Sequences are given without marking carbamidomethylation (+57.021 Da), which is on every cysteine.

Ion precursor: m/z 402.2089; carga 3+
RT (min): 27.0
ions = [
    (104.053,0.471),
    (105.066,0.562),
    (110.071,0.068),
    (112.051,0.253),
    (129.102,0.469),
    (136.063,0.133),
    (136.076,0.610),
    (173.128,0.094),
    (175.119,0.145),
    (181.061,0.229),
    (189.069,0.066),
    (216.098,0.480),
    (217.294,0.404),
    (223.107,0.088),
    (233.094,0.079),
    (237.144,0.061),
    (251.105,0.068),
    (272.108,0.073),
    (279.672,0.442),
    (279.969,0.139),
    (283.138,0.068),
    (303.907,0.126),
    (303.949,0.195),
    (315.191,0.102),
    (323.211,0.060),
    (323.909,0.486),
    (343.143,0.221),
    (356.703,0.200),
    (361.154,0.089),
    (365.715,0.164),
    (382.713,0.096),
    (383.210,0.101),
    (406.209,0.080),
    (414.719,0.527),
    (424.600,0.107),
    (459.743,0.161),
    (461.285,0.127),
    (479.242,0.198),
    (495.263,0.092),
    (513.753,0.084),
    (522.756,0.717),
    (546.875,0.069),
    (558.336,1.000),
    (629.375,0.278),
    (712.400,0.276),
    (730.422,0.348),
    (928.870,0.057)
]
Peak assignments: 175.119 is y1; 461.285 is y4; 558.336 is y5; 279.672 is y5²⁺; 629.375 is y6; 315.191 is y6²⁺; 730.422 is y7; 365.715 is y7²⁺; 459.743 is y9²⁺; 495.263 is y10²⁺; 216.098 is b2; 361.154 is AGMT internal; 104.053 is imm M
Putative peptide: SQAGMTAPGTKR
Probability correct: 99%
Competing matches: none close
PTMs: none
Precursor mass error: +1.5 ppm
Share of listed intensity explained: 36%
Taxon: Mus musculus
Neutral mass: 1203.605 Da
Termini: one end was not made by the enzyme
Order taken from the database: S1-Q2, G4-M5, G9-K11

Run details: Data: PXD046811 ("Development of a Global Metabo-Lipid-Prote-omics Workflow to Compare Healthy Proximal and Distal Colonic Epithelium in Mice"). The sample material stems from Mus musculus. Experimental condition: genotype: wild type; health: healthy. Proteins were subjected to digestion with trypsin. Measured on Q Exactive HF-X (HCD).